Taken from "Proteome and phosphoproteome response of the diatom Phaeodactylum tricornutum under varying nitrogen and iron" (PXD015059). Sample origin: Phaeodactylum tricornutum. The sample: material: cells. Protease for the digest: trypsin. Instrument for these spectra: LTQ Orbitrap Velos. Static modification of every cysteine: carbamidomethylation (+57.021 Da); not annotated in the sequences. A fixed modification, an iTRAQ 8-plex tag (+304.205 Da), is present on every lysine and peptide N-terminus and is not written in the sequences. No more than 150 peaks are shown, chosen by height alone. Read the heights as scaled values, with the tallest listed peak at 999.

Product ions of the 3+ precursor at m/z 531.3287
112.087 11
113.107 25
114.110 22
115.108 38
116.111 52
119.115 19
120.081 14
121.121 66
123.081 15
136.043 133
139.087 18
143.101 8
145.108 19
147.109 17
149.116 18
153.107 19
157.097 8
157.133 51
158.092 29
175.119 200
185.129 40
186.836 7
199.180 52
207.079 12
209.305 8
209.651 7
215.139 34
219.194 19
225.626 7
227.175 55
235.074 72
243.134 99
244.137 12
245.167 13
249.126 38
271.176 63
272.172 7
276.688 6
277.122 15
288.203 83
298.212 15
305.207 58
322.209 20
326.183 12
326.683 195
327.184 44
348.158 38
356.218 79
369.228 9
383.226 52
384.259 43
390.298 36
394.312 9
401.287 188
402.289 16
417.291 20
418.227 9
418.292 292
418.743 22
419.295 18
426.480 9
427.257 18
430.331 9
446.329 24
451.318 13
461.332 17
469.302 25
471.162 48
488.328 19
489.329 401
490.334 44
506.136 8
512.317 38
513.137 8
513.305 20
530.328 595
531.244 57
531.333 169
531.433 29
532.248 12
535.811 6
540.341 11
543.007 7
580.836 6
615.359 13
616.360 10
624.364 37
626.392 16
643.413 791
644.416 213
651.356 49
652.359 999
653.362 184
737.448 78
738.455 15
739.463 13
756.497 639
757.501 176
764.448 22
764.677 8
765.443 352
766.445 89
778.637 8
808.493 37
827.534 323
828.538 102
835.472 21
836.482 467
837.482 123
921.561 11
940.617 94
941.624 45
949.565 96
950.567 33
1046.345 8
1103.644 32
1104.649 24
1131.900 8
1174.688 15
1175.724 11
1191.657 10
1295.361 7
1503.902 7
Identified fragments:
112.087 → R-NH3 immonium
113.107 → reporter ion
114.110 → reporter ion
115.108 → reporter ion
116.111 → reporter ion
119.115 → reporter ion
121.121 → reporter ion
157.133 → LA-CO internal
158.092 → y1-NH3+
175.119 → y1+
185.129 → LA internal
199.180 → IL-CO internal
207.079 → AM[Dioxidation]-CO internal
215.139 → LE-CO internal
227.175 → IL internal
235.074 → AM[Dioxidation] internal
243.134 → LE internal
244.137 → LE internal iso1
249.126 → M[Dioxidation]L-CO internal
271.176 → y2-NH3+
277.122 → M[Dioxidation]L internal
288.203 → y2+
298.212 → LAI internal
322.209 → y5++
348.158 → AM[Dioxidation]L internal
356.218 → ILE internal
384.259 → y3-NH3+
390.298 → a1+
401.287 → y3+
402.289 → y3+ iso1
418.292 → b1+
419.295 → b1+ iso1
427.257 → AILE internal
461.332 → a2+
469.302 → ILEL internal
489.329 → b2+
490.334 → b2+ iso1
512.317 → y4-H2O+
513.305 → y4-NH3+
624.364 → a3+
626.392 → y5-NH3+
643.413 → y5+
644.416 → y5+ iso1
652.359 → b3+
653.362 → b3+ iso1
737.448 → a4+
738.455 → a4+ iso1
739.463 → a4+ iso2
756.497 → y6+
757.501 → y6+ iso1
765.443 → b4+
766.445 → b4+ iso1
808.493 → a5+
827.534 → y7+
828.538 → y7+ iso1
836.482 → b5+
837.482 → b5+ iso1
940.617 → y8+
941.624 → y8+ iso1
949.565 → b6+
950.567 → b6+ iso1
1103.644 → y9+
1104.649 → y9+ iso1
1174.688 → y10+
Top candidate: LAM[Dioxidation]LAILELLR (90%)
Modified residues: dioxidation on M3
Molecular formula: C65[13C]7H130N17[15N]O19S
Mass error: -2.7 ppm
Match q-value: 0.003
Organism: Phaeodactylum tricornutum
Neutral mass: 1590.964 Da